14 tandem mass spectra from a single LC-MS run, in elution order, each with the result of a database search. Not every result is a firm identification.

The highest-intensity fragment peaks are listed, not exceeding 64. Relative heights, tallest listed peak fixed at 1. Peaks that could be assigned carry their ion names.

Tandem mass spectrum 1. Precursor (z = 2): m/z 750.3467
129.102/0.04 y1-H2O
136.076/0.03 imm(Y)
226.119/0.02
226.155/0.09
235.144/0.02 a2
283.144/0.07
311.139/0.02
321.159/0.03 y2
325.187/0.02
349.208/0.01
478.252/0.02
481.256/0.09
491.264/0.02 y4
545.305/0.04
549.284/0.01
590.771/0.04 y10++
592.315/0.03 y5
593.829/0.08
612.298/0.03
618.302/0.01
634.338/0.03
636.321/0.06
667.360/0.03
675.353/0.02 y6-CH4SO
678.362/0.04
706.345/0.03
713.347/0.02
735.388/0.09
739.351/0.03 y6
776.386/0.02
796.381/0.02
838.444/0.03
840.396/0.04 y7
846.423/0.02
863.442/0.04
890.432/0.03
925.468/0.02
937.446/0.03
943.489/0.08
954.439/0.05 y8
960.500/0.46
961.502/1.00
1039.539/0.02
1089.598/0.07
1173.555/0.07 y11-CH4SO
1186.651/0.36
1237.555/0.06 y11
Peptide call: VYGPENTM(+15.99)TGIC(+71.04)K [tentative, 40%]

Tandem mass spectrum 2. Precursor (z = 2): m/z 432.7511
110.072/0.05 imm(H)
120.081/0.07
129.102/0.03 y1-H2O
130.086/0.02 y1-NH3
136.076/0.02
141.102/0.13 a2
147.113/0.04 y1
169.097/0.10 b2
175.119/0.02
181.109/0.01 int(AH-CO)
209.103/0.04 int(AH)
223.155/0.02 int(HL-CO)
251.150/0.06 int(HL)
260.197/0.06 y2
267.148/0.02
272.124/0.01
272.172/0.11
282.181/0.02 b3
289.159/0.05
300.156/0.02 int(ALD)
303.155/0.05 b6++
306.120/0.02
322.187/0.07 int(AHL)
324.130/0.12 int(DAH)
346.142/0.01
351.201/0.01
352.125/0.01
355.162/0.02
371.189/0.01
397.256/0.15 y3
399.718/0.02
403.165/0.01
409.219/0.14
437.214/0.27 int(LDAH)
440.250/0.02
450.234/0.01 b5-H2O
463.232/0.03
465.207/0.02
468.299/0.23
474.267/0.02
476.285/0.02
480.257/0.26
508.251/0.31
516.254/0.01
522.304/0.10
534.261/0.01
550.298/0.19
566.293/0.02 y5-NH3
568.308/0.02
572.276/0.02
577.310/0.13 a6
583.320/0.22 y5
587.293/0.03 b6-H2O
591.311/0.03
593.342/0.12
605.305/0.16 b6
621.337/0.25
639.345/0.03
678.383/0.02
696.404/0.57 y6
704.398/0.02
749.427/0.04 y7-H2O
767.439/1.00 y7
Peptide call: PALDAHLK [firm, 99%]
Molecular formula: C39H65N11O11
Source protein: ATP synthase subunit alpha (PPAR00522_LOCUS16928, A0A7S0V9Y1)
Cleavage: one end was not made by the enzyme

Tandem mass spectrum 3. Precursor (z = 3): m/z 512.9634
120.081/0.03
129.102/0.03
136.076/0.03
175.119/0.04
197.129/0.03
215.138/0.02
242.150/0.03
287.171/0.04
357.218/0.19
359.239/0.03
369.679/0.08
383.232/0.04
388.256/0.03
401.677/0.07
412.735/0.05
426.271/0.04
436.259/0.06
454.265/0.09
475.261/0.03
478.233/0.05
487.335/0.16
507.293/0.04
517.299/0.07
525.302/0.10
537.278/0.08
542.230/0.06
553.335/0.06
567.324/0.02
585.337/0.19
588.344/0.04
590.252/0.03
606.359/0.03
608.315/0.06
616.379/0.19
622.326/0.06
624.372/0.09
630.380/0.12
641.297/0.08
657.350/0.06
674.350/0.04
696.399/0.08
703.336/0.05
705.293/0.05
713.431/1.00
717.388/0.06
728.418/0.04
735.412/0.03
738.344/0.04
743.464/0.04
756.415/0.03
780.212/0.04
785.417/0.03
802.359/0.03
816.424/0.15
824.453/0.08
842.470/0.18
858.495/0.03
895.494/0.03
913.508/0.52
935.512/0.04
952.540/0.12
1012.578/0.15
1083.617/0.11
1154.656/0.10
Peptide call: no confident match

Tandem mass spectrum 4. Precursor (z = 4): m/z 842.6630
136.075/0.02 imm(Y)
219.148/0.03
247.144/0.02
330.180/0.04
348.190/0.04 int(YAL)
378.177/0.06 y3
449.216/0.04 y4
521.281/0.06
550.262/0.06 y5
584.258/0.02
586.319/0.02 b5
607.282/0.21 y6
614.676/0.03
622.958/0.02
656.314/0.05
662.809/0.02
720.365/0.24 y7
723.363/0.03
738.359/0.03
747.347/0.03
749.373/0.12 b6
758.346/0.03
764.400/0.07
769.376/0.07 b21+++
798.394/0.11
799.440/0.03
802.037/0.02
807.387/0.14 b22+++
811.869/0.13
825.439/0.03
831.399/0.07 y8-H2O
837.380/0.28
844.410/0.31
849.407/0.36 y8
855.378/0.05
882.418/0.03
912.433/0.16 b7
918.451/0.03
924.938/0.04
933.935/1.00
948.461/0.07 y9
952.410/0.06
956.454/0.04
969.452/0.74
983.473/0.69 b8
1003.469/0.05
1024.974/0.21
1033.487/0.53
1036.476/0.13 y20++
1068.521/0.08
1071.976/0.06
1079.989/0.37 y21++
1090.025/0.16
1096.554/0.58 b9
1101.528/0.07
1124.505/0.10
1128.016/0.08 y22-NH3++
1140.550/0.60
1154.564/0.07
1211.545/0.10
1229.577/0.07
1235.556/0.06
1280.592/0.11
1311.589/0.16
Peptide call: KSQIEYYALLSGSSVHHYAGNNVELGTAC(+71.04)GK [fair, 70%]

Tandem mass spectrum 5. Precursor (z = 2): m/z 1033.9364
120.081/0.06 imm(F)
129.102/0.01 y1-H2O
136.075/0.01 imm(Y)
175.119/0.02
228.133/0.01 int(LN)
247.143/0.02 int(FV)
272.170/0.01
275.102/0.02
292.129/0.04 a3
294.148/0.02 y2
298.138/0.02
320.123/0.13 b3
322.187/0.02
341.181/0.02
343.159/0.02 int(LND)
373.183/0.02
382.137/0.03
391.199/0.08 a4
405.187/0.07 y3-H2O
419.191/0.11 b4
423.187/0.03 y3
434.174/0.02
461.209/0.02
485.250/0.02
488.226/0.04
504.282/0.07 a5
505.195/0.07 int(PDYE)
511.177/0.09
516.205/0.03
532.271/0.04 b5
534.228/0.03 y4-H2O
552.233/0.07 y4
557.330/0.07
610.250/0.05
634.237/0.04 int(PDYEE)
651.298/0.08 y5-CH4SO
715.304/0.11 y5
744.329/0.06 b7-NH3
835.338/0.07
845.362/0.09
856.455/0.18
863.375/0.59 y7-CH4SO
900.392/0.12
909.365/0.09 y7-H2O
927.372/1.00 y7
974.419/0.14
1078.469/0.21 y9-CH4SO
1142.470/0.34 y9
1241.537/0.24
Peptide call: N(+0.98)GFVLNDYSQPDYEEM(+15.99)K via the M+1 peak [fair, 75%]

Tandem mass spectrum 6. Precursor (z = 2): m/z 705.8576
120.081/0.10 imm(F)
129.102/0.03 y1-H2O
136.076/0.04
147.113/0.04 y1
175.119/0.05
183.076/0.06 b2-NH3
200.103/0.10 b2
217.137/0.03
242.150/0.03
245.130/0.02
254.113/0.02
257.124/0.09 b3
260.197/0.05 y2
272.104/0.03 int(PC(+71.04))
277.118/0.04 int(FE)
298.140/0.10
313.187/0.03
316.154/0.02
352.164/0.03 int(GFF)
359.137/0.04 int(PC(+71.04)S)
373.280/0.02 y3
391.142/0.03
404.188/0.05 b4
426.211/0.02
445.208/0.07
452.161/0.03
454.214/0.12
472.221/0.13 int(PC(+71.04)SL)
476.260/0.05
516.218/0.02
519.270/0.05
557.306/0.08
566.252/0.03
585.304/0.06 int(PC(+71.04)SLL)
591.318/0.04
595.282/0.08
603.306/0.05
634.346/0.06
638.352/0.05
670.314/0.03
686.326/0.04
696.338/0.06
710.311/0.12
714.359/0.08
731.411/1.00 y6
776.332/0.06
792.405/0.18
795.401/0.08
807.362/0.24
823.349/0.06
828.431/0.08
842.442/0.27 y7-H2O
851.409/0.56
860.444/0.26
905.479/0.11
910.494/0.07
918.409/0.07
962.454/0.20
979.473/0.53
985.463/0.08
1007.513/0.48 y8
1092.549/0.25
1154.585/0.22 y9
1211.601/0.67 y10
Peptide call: AQGFFEPC(+71.04)SLLK [fair, 70%]

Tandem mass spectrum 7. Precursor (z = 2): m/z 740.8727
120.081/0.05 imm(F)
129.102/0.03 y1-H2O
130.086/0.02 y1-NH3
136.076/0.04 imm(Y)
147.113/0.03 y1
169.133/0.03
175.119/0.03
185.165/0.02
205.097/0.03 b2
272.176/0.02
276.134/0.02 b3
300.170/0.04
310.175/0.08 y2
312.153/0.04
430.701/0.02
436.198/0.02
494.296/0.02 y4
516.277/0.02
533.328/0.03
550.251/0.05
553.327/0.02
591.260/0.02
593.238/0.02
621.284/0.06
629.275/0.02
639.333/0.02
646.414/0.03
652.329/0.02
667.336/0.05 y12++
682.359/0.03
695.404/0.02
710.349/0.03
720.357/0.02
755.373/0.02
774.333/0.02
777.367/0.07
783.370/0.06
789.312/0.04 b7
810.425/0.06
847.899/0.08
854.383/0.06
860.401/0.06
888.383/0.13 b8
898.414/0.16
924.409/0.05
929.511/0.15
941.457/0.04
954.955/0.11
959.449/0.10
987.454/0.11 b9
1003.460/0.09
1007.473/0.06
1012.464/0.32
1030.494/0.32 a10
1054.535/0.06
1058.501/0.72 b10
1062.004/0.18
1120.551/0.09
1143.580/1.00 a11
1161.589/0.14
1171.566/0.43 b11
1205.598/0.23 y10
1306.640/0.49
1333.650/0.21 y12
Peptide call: FGAFENTVVALYK with a sodium ion in place of a proton (+21.982 Da); the site is not settled [good, 90%]
Source protein: Mitochondrial phosphate carrier protein (PPAR00522_LOCUS16904, A0A7S0V9K2)

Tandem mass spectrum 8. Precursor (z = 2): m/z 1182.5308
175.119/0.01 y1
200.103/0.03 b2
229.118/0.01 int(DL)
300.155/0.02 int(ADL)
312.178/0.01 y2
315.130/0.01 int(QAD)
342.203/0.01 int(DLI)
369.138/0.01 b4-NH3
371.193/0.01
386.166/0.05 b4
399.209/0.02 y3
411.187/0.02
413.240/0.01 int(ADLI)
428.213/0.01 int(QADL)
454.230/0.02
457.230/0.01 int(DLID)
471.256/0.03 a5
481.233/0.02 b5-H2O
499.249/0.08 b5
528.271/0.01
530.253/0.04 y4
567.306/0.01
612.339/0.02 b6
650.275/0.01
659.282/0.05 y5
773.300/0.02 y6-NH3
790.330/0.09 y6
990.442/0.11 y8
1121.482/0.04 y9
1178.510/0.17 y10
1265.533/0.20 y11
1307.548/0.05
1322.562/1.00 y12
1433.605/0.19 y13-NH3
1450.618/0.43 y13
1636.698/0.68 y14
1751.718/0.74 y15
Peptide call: AQADLIDWQGSGMSIMEMSHR via the M+1 peak [firm, 99%]
Molecular formula: C98H155N29O33S3
Source protein: Phosphoserine aminotransferase (PPAR00522_LOCUS22059, A0A7S0VRF6)

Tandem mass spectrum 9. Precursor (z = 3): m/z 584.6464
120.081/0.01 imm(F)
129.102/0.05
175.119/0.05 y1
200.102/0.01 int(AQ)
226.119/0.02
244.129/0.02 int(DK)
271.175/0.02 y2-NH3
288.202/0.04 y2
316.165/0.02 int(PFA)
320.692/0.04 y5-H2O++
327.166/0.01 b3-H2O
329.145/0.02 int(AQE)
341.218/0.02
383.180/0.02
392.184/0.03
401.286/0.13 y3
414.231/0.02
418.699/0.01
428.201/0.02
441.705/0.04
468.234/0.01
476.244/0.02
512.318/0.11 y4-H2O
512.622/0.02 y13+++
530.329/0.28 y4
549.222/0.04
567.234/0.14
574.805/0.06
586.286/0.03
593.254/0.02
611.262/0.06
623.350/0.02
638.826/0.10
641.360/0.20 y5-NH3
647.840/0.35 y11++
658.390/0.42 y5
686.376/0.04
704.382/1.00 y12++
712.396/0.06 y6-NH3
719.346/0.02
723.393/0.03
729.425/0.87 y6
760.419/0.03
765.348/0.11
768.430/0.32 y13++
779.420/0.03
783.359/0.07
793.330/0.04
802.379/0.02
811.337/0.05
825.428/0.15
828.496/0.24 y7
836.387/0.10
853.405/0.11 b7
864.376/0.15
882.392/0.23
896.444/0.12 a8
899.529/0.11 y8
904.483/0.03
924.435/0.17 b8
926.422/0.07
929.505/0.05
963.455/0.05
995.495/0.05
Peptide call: TDKLEPFAVAQEIIR, carrying a sodium ion in place of a proton (+21.982 Da) at an undetermined site [good, 85%]
Source protein: 3-hydroxyacyl-CoA dehydrogenase (PPAR00522_LOCUS4198, A0A7S0UTE4)

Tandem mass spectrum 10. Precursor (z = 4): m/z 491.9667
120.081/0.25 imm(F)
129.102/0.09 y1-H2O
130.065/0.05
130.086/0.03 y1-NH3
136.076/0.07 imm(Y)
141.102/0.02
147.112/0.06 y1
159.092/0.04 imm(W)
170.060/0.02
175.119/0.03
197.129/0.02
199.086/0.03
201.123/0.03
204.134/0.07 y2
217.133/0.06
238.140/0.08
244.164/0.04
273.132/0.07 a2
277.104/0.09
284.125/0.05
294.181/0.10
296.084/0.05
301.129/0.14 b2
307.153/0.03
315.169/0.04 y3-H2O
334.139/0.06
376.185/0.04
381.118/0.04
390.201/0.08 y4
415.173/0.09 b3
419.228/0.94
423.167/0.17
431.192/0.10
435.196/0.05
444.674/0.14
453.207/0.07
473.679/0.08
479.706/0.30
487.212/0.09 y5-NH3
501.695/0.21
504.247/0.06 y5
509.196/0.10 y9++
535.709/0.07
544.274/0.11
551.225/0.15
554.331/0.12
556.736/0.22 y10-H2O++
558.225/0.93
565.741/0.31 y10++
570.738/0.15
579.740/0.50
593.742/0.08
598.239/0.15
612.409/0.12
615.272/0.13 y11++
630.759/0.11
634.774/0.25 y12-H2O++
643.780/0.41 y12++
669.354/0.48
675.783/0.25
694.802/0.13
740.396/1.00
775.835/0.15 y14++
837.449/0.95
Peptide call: NWNYTGVIEAFQNGEGK with a calcium ion in place of two protons (+37.947 Da) (unlocalised) [good, 90%]
Source protein: pyruvate decarboxylase (PPAR00522_LOCUS19080, A0A7S0VED7)

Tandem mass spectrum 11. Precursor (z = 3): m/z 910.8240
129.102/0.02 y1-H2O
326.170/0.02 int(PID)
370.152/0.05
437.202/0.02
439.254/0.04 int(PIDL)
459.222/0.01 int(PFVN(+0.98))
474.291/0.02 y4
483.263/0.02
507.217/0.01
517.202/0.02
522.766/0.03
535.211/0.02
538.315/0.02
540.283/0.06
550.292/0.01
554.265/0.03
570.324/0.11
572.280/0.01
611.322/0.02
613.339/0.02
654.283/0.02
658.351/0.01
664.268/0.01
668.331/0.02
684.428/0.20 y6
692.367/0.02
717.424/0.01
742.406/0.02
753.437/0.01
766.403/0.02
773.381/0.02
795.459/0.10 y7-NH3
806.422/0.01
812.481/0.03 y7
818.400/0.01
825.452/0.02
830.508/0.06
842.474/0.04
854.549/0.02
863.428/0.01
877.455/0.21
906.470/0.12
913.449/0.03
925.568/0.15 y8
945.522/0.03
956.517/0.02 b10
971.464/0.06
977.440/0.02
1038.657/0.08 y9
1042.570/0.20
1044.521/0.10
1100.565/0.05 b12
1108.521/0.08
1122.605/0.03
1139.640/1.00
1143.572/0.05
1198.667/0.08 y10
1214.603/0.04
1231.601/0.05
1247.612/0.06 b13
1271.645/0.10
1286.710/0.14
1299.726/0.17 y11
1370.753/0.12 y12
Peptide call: AAKPFVN(+0.98)GGLSGM(+15.99)LATC(+57.02)IIQPIDLVK [fair, 80%]

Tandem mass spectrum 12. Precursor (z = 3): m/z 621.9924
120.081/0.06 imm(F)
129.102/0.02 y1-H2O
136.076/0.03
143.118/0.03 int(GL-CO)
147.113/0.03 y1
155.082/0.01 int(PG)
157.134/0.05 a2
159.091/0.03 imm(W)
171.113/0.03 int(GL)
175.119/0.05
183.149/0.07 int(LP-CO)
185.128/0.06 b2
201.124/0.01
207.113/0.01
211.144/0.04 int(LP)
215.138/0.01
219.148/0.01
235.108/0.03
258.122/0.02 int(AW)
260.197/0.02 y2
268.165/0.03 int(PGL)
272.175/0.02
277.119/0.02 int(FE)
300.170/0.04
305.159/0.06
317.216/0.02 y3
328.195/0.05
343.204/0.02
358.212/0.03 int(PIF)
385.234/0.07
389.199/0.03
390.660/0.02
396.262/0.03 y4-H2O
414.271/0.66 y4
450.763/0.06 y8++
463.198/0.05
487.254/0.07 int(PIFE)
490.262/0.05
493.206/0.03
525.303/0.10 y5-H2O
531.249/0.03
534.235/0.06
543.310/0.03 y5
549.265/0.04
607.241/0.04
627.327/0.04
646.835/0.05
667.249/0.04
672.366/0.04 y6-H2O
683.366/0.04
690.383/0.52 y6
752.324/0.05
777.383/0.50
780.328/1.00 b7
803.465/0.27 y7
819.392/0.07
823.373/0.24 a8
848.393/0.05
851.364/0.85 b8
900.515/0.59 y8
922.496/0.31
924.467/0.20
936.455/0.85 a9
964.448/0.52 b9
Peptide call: IAAWNSDALPIFEPGLK plus a sodium ion in place of a proton (+21.982 Da), site not determined [good, 90%]
Source protein: UDP-glucose 6-dehydrogenase (PPAR00522_LOCUS13861, A0A7S0YIZ8)

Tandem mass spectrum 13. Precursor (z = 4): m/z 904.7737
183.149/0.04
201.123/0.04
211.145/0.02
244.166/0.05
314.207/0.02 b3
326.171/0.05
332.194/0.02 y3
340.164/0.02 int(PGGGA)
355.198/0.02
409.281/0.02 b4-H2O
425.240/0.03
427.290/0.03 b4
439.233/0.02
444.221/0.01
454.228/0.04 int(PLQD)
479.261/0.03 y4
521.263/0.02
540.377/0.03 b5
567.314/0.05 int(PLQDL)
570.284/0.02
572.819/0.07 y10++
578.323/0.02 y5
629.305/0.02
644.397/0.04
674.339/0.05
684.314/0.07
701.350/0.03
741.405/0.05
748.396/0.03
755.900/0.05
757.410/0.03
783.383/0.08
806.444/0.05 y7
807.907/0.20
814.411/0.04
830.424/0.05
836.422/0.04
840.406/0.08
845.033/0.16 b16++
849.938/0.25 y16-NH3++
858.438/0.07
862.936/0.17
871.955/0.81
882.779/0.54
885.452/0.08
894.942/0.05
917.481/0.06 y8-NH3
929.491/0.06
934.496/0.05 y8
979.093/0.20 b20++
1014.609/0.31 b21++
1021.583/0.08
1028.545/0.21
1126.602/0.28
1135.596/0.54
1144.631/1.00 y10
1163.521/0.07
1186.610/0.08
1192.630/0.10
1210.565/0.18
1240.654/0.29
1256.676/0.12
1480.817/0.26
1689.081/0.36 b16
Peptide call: LLSLLKPDGKLVQIGIPGGGAVMNVPLQDLVFGQK via the M+1 peak [good, 85%]
Molecular formula: C166H280N42O45S
Source protein: Enoyl reductase (ER) domain-containing protein (PPAR00522_LOCUS15430, A0A7S0VAU5)

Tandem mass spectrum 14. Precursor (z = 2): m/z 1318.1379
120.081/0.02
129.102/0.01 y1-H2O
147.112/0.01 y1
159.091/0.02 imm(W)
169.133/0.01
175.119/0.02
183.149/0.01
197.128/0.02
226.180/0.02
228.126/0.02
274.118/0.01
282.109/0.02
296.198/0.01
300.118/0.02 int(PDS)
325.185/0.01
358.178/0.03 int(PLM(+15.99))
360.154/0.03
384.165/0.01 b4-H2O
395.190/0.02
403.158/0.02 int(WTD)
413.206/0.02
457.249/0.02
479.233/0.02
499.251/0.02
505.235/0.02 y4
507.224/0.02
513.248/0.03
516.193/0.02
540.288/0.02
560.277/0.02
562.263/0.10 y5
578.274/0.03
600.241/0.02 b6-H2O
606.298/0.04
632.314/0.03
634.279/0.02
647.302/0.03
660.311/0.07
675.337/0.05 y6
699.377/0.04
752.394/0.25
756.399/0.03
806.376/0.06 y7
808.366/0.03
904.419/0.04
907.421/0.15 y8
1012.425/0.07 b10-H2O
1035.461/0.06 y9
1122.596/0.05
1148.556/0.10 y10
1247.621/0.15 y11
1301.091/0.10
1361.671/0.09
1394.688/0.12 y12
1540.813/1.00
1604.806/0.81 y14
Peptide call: GASWTDPDSIPLM(+15.99)VLQTMLGGWDK via the M+1 peak [good, 90%]
Molecular formula: C117H180N28O37S2
Source protein: mitochondrial processing peptidase (PPAR00522_LOCUS13793, A0A7S0V6E6)

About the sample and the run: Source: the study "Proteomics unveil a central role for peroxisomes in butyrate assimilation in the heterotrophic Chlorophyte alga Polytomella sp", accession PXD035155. Source species: Polytomella sp. SAG 198.80. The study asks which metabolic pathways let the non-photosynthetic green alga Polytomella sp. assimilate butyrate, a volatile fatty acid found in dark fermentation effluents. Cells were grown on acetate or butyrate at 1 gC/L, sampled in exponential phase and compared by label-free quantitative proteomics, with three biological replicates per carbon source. Conditions of this sample: strain: SAG 198.80; material: cells; medium: HBP medium with butyrate (1 gC/L); time: exponential growth phase. Protein cleavage by trypsin. Instrument: Q Exactive HF.